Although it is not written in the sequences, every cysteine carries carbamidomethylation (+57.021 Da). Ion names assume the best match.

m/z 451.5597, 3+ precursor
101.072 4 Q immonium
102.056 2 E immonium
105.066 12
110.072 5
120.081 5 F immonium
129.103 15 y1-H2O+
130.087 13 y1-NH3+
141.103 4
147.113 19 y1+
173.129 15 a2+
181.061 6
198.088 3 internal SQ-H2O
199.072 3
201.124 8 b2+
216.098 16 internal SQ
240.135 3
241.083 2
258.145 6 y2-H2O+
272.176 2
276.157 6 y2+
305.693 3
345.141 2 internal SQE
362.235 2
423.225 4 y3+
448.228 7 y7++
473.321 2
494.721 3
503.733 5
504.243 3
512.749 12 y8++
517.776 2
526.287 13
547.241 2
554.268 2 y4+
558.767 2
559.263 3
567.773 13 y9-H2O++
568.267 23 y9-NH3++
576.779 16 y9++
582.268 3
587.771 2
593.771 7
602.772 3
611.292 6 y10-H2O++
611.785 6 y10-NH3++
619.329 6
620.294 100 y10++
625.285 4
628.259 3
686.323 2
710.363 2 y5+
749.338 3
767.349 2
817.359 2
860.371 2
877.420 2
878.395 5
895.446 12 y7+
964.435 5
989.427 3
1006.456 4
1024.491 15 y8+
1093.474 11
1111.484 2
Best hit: ISQEGQRMFEK, probability 99%
Calculated mass: 1351.6554 Da
Precursor mass error: +1.4 ppm
Explained intensity: 70%
Bond coverage: 9 of 10
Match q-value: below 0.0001
Protein: Trifunctional enzyme subunit alpha, mitochondrial (Hadha, Q8BMS1)
Position in protein: 119-129

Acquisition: The sample originates from Mus musculus. The sample: material: primary hepatocytes; genotype: liver-specific Cluh knockout. enzyme=trypsin. Instrument: Q Exactive (fragmentation by HCD).